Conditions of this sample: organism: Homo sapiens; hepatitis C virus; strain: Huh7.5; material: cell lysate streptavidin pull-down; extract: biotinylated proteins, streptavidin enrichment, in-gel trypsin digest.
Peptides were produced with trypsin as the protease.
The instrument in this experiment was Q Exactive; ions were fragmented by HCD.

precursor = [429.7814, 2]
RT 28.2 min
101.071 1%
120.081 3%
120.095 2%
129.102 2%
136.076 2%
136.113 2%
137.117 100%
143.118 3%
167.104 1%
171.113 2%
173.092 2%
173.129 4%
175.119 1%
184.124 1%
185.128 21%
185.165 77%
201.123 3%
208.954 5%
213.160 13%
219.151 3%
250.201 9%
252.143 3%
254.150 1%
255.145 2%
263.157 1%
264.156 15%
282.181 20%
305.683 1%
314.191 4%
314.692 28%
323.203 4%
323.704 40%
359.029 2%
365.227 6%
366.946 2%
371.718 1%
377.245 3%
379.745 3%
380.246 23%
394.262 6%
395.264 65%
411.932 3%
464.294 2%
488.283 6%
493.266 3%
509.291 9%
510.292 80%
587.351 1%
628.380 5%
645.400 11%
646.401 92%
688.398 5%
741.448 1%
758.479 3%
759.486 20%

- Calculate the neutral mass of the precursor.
  Neutral mass = 2 × (m/z − 1.00728) = 857.548 Da.

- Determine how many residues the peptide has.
  7 residues.

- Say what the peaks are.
  185.128 = y1, 282.181 = y2, 395.264 = y3, 510.292 = y4, 646.401 = y5, 323.704 = y5++, 759.486 = y6, 380.246 = y6++, 213.160 = b2, 464.294 = b4, 493.266 = y4-NH3, 185.165 = a2, 250.201 = internal LK[Label:13C(6)15N(2)], 252.143 = internal K[Label:13C(6)15N(2)]D, 365.227 = internal LK[Label:13C(6)15N(2)]D

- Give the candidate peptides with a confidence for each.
  VLK[Label:13C(6)15N(2)]DLPR[Label:13C(6)15N(4)]
Match confidence: high